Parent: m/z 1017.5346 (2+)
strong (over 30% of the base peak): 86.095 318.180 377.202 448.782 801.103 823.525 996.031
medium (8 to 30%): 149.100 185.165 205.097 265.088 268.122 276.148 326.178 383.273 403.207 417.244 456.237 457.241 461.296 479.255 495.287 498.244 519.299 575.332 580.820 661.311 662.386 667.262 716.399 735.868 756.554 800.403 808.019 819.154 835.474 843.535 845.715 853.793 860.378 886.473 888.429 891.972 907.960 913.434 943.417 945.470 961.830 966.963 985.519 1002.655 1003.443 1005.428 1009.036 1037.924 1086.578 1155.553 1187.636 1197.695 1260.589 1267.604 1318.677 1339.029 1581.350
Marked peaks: -
What it could be: unassigned

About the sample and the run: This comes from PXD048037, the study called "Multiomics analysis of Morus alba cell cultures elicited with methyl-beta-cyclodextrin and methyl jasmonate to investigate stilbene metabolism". Sample species: Morus alba. The sample: material: suspension culture cells; extract: total protein, phenol extraction, tryptic digest; time: 24 h. Digestion was done with trypsin. The instrument was 6550 iFunnel Q-TOF LC/MS, and the fragmentation method was CID.